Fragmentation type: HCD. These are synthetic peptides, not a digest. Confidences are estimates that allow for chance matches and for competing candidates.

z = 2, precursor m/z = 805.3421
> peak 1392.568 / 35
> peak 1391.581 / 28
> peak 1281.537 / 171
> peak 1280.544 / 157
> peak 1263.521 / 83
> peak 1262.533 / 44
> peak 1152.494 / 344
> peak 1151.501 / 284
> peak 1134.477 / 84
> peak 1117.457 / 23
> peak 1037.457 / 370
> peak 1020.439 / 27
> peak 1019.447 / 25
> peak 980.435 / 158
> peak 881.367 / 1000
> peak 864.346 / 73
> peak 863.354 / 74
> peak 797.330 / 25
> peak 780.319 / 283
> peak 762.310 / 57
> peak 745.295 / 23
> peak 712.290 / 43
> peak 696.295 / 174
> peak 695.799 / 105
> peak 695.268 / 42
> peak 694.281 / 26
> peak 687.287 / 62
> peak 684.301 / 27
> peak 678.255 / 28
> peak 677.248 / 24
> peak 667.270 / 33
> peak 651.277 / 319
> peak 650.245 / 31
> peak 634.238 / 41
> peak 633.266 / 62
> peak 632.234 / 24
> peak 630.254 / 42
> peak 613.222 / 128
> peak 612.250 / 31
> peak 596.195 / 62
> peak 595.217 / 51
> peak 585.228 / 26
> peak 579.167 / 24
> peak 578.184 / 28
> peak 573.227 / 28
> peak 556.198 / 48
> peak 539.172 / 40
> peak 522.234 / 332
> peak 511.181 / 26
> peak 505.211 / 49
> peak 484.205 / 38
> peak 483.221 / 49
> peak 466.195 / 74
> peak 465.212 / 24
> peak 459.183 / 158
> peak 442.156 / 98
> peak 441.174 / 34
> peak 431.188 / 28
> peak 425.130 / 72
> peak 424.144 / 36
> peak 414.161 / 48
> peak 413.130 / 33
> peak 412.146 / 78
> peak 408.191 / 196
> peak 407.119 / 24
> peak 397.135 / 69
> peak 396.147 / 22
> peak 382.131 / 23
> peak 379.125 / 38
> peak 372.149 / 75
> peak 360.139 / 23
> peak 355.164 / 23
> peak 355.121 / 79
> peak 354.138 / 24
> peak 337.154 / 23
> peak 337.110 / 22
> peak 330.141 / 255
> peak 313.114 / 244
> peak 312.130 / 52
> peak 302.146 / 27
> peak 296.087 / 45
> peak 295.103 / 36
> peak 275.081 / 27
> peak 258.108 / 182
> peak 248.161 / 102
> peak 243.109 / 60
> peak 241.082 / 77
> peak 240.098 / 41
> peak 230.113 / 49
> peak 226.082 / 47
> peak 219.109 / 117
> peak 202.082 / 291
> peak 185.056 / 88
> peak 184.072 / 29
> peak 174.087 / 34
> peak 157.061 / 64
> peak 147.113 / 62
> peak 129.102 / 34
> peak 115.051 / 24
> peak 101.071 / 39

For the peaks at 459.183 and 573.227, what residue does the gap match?
That is a gap of 114.044, so it matches asparagine (N) (residue mass 114.043).

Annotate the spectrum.
147.113 = y_1 +K; 248.161 = y_2 +T; 408.191 = y_3 +C[Carbamidomethyl]; 522.234 = y_4 +N; 651.277 = y_5 +E; 780.319 = y_6 +E; 881.367 = y_7 +T; 980.435 = y_8 +V; 1037.457 = y_9 +G; 1151.501 = y_10 +N; 1280.544 = y_11 +E; 202.082 = b_2 +SN; 330.141 = b_3 +Q; 459.183 = b_4 +E; 573.227 = b_5 +N; 630.254 = b_6 +G; 129.102 = y_1-H2O; 505.211 = y_4-NH3; 633.266 = y_5-H2O; 762.310 = y_6-H2O; 863.354 = y_7-H2O; 864.346 = y_7-NH3; 1019.447 = y_9-H2O; 1020.439 = y_9-NH3; 1134.477 = y_10-NH3; 1262.533 = y_11-H2O; 1263.521 = y_11-NH3; 1391.581 = y_12-NH3; 695.799 = y_12-H2O^2; 696.295 = y_12-NH3^2; 184.072 = b_2-H2O; 185.056 = b_2-NH3; 312.130 = b_3-H2O; 313.114 = b_3-NH3; 441.174 = b_4-H2O; 442.156 = b_4-NH3; 556.198 = b_5-NH3; 613.222 = b_6-NH3; 712.290 = b_7-NH3; 174.087 = a_2; 302.146 = a_3; 431.188 = a_4; 230.113 = int QE-CO; 240.098 = int QE-H2O; 243.109 = int NQ; 258.108 = int QE; 275.081 = int NC[Carbamidomethyl]; 360.139 = int TEE; 372.149 = int NQE; 101.071 = immonium Q; 1152.494 = y_10 M+1; 1281.537 = y_11 M+1

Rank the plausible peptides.
SNQENGVTEENC[Carbamidomethyl]TK (confidence 99%)